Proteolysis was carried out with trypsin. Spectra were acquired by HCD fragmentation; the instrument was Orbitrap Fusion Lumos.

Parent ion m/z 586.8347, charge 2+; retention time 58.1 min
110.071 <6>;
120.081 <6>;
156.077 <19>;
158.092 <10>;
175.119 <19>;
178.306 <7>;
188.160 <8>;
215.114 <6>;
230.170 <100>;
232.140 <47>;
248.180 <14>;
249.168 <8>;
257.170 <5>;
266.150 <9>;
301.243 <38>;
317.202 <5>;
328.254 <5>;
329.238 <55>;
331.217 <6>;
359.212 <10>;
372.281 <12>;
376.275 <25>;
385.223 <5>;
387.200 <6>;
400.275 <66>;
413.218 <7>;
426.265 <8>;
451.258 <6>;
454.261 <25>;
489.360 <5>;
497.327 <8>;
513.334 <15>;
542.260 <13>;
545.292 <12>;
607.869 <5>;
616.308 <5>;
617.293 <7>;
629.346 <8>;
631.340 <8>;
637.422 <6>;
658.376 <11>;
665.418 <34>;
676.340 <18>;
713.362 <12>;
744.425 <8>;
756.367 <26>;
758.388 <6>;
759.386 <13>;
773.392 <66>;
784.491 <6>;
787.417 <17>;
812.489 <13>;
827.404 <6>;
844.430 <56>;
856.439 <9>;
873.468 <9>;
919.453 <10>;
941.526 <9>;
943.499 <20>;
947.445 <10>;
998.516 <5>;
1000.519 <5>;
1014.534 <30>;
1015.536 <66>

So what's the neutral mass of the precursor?
1171.655 Da, the result of (m/z minus 1.00728) times 2.

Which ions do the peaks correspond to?
ion	m/z
y_1	175.119
y_2	232.140
y_6	676.340
y_7	773.392
y_7²⁺	387.200
y_8	844.430
b_1	329.238
b_2	400.275
b_3	497.327
b_5	665.418
b_6	812.489
b_7	941.526
y_1-NH3	158.092
y_2-NH3	215.114
y_7-NH3	756.367
y_8-NH3	827.404
a_1	301.243
a_2	372.281
a_5	637.422
a_6	784.491
internal-APP	266.150
internal-PPAF	413.218
internal-PPAFE	542.260
Imm-F	120.081
tag ion	230.170

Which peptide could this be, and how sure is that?
[TMT6plex]-VAPPAFEGR, probability 99%

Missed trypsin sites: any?
No missed cleavages.

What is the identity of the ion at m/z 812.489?
The signal at m/z 812.489 corresponds to b_6, namely the first 6 residues (VAPPAF), charge 1+.

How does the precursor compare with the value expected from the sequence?
Error -0.3 ppm vs. calculated m/z 586.8349.

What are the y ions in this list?
y1, y2, y6, y7 and y8.